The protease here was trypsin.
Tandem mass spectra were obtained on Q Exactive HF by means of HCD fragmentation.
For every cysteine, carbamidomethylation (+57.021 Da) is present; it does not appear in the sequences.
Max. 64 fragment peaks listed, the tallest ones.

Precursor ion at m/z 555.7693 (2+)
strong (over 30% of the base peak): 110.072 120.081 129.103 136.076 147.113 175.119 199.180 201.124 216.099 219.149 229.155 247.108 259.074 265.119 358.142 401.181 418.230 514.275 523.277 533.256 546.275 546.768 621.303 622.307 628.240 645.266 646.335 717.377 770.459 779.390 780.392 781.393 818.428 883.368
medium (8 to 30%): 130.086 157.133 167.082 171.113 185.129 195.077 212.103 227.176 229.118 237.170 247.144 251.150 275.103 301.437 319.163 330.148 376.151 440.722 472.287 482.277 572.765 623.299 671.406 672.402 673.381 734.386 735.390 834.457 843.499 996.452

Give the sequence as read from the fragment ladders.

From precursor m/z 555.7693 and charge 2+, the neutral mass comes to 1109.524 Da.

We read the y series from the C-terminus, starting from water plus a proton (19.018):
y1 147.113: +128.095 = K
y3 319.163: +172.050 = a gap that could be D + G
y4 418.230: +99.067 = V
y5 533.256: +115.026 = D
y6 646.335: +113.079 = L/I
y7 717.377: +71.042 = A
y8 818.428: +101.051 = T
Delta mass, final y ion to intact peptide (MH+): 292.10 = a gap that could be E + Y

Sequence with mass gaps: {292.10}TALDV{172.050}K. Read L as L or I.

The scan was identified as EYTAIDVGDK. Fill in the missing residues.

- EY: calculated 292.106, observed 292.10
- GD: calculated 172.048, observed 172.050
Total: 1109.524 Da calculated, 1109.524 Da from the precursor.

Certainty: near certain
Fragment matches: y1-H2O+ at 129.103 | y1-NH3+ at 130.086 | imm(Y) at 136.076 | y1+ at 147.113 | a2+ at 265.119 | b2-H2O+ at 275.103 | y3+ at 319.163 | b3-H2O+ at 376.151 | y4+ at 418.230 | y5+ at 533.256 | precursor-H2O++ at 546.768 | y6+ at 646.335 | y7+ at 717.377 | y8+ at 818.428